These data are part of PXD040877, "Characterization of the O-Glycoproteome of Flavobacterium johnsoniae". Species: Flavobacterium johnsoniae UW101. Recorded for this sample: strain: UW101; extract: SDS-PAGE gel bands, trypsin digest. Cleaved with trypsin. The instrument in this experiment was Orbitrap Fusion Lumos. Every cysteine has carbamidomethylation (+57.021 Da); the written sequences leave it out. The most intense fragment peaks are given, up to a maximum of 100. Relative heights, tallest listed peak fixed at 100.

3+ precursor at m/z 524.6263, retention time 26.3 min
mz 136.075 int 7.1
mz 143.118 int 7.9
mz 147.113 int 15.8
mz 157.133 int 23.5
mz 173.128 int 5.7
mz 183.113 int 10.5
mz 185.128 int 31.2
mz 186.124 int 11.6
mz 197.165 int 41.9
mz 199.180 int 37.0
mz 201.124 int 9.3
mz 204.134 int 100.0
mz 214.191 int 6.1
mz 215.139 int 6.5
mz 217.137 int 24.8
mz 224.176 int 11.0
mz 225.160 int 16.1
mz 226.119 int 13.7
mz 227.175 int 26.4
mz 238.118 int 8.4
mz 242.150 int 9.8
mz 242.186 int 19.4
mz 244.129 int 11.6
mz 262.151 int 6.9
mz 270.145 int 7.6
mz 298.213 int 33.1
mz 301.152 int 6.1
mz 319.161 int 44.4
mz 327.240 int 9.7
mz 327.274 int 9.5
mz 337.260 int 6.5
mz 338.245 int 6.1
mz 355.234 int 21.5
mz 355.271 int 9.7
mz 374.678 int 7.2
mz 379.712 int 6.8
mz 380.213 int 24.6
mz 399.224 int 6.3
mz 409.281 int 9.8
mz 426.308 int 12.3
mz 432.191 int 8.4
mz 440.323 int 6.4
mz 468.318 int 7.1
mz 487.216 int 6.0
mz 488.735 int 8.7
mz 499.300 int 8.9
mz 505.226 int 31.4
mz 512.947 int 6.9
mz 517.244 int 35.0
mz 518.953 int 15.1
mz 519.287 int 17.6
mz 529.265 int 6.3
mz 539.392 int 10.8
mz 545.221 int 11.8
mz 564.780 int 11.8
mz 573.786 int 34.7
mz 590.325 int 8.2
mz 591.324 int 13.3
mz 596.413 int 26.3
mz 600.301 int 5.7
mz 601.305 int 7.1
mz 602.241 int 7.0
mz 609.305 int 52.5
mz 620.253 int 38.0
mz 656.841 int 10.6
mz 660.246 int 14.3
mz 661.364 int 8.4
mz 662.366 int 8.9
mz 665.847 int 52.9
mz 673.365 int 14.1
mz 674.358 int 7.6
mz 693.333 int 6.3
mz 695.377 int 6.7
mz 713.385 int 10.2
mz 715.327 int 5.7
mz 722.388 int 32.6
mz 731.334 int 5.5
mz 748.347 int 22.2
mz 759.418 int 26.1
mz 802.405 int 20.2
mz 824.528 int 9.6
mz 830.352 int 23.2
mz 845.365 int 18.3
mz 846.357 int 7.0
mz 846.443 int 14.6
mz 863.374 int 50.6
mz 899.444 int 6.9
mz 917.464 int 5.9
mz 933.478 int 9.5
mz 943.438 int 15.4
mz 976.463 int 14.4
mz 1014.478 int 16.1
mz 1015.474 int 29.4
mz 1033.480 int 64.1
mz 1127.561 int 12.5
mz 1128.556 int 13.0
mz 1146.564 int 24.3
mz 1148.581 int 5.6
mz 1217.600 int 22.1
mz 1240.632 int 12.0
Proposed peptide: KLIALGIDKDGEN[Deamidated]GK [almost certain]
Modified residues: deamidation on N13
Chemical formula: C68H118N18O24
Calculated monoisotopic mass: 1570.8566 Da
Share of listed intensity explained: 69%
Cleavages seen: 13 of 14
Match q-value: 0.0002
Organism: Flavobacterium johnsoniae
Observed mass: 1570.857 Da
Identified fragments: y1+ = 147.113 | y2+ = 204.134 | y3+ = 319.161 | y5+ = 505.226 | y6+ = 620.253 | y7+ = 748.347 | y7++ = 374.678 | y8+ = 863.374 | y8++ = 432.191 | y9+ = 976.463 | y9++ = 488.735 | y10+ = 1033.480 | y10++ = 517.244 | y11+ = 1146.564 | y11++ = 573.786 | y12+ = 1217.600 | y12++ = 609.305 | y13++ = 665.847 | y14++ = 722.388 | b2+ = 242.186 | b3+ = 355.271 | b4+ = 426.308 | b5+ = 539.392 | b6+ = 596.413 | b8+ = 824.528 | b14++ = 713.385 | y2-H2O+ = 186.124 | y3-H2O+ = 301.152 | y5-H2O+ = 487.216 | y6-H2O+ = 602.241 | y8-H2O+ = 845.365 | y10-H2O+ = 1015.474 | y11-H2O+ = 1128.556 | y11-H2O++ = 564.780 | y12-H2O++ = 600.301 | y13-H2O++ = 656.841 | b2-H2O+ = 224.176 | b2-NH3+ = 225.160 | b3-H2O+ = 337.260 | b3-NH3+ = 338.245 | b4-NH3+ = 409.281 | a2+ = 214.191 | a3+ = 327.274 | prec-NH3+++ = 518.953 | internal IA-CO = 157.133 | internal IA = 185.128 | internal LI-CO = 199.180 | internal LI = 227.175 | internal ALG = 242.150 | internal DK = 244.129 | internal LIA = 298.213 | internal IALG = 355.234 | internal LGID = 399.224 | prec-NH3+++ 13C = 519.287